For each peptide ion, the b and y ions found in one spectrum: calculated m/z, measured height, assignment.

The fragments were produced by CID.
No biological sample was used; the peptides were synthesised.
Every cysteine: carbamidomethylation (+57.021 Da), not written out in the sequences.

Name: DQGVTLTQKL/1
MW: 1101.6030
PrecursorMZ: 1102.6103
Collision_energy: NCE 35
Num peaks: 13
388.255 4 y3+
400.183 5 b4+
489.303 25 y4+
501.230 5 b5+
602.387 15 y5+
614.314 20 b6+
703.435 35 y6+
715.362 23 b7+
802.503 9 y7+
843.421 34 b8+
859.525 31 y8+
971.516 29 b9+
987.583 100 y9+

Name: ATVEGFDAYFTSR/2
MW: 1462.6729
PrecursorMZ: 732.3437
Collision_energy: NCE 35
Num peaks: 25
262.151 7 y2+
272.160 3 b3+
363.199 29 y3+
401.203 17 b4+
430.201 2 y7++
458.225 7 b5+
510.267 76 y4+
532.246 2 y9++
596.767 13 y10++
605.293 21 b6+
646.301 85 y11++
673.330 50 y5+
696.825 11 y12++
720.320 26 b7+
744.367 37 y6+
791.357 15 b8+
859.394 86 y7+
954.420 28 b9+
1006.463 43 y8+
1063.484 100 y9+
1101.489 16 b10+
1192.527 43 y10+
1202.536 8 b11+
1289.568 3 b12+
1291.595 6 y11+

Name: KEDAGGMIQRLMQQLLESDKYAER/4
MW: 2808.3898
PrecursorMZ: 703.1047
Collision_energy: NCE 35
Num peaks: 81
251.119 1 b5++
258.145 1 b2+
261.133 1 y6+++
269.635 1 y4++
290.143 1 y7+++
304.162 1 y2+
333.682 6 y5++
345.150 1 b7++
373.172 3 b3+
375.199 6 y3+
391.196 1 y6++
400.545 1 b11+++
408.547 1 y10+++
434.712 6 y7++
444.209 1 b4+
444.225 1 b12+++
451.233 1 y11+++
465.721 1 b9++
486.911 2 b13+++
499.233 4 y8++
501.230 1 b5+
529.597 3 b14+++
537.600 1 y13+++
538.262 18 y4+
543.772 3 b10++
555.775 5 y9++
558.252 2 b6+
567.292 2 b15+++
575.294 1 y14+++
600.314 4 b11++
604.987 3 b16+++
627.328 2 y15+++
648.001 4 b17+++
665.834 6 b12++
666.357 18 y5+
676.346 8 y11++
677.012 4 b18+++
689.292 7 b7+
707.709 1 y17+++
715.354 1 b19+++
729.863 11 b13++
740.376 3 y12++
751.389 3 y18+++
758.052 2 b20+++
770.396 6 y19+++
781.384 7 y6+
793.893 20 b14++
802.376 4 b8+
812.407 1 b21+++
836.086 4 b22+++
850.435 19 b15++
851.425 63 y22+++
862.438 4 y14++
868.416 16 y7+
879.100 6 b23+++
894.439 100 y23+++
906.977 10 b16++
930.435 2 b9+
940.488 3 y15++
971.498 10 b17++
997.458 20 y8+
1004.518 3 y16++
1015.014 2 b18++
1061.060 2 y17++
1072.527 12 b19++
1086.536 1 b10+
1110.543 10 y9+
1126.580 1 y18++
1136.575 1 b20++
1155.091 1 y19++
1183.601 2 y20++
1199.620 1 b11+
1219.120 1 y21++
1223.627 1 y10+
1253.625 1 b22++
1276.633 1 y22++
1330.661 1 b12+
1351.685 1 y11+
1458.719 1 b13+
1479.744 1 y12+
1586.778 1 b14+

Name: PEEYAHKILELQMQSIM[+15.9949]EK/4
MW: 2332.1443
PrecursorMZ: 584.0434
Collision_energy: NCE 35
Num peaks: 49
212.099 1 y3++
227.103 2 b2+
268.641 1 y4++
276.155 2 y2+
312.157 3 y5++
323.499 1 b8+++
356.145 2 b3+
361.194 1 b9+++
364.156 2 b6++
376.186 4 y6++
404.208 1 b10+++
423.191 10 y3+
428.203 3 b7++
441.707 20 y7++
441.903 20 b11+++
484.589 100 b12+++
484.745 100 b8++
505.736 3 y8++
519.209 9 b4+
528.269 76 b13+++
536.275 21 y4+
536.290 21 y13+++
541.287 7 b9++
562.278 10 y9++
590.246 1 b5+
599.966 19 b15+++
605.655 9 y15+++
605.809 9 b10++
623.307 56 y5+
662.351 24 b11++
683.341 1 y11++
686.673 6 b17+++
726.380 73 b12++
727.305 25 b6+
739.883 2 y12++
751.365 38 y6+
791.900 18 b13++
855.400 1 b7+
855.930 7 b14++
872.460 1 y14++
882.406 26 y7+
899.446 2 b15++
955.988 1 b16++
968.484 1 b8+
989.510 1 y16++
1010.465 1 y8+
1029.505 1 b17++
1081.568 1 b9+
1210.610 1 b10+